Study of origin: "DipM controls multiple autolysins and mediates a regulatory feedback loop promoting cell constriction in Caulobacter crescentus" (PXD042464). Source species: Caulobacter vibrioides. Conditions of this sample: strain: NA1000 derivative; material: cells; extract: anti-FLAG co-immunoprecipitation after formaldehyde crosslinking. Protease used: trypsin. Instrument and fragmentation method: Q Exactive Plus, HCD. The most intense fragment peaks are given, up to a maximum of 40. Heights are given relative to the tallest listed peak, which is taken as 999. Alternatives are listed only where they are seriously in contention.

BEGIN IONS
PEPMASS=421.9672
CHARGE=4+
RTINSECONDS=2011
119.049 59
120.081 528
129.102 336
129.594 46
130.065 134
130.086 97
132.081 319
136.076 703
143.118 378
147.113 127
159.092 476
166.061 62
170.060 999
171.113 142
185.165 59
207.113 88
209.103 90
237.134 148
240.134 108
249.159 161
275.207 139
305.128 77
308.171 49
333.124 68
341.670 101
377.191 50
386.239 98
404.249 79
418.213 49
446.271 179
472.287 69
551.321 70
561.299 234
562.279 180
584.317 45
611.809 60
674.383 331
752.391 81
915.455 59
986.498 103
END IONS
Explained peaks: y_1+ +K 147.113 | y_2+ +K 275.207 | y_3+ +E 404.249 | y_4+ +F 551.321 | y_6+ +SN 752.391 | y_7+ +Y 915.455 | y_8+ +A 986.498 | y_9++ +H 562.279 | y_10++ +V 611.809 | y_1-H2O+ 129.102 | y_1-NH3+ 130.086 | y_2-NH3++ 129.594 | y_3-H2O+ 386.239 | VHA internal 308.171 | F immonium 120.081 | Y immonium 136.076 | W immonium 159.092
Top hit: WYIVHAYSNFEKK
Conf.: 99%
Not ruled out: none close
Modifications: none | Calculated monoisotopic mass: 1683.8409 Da | Mass error: -0.7 ppm | Matched intensity: 45% | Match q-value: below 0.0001 | Protein's organism: Caulobacter vibrioides | Observed mass: 1683.840 Da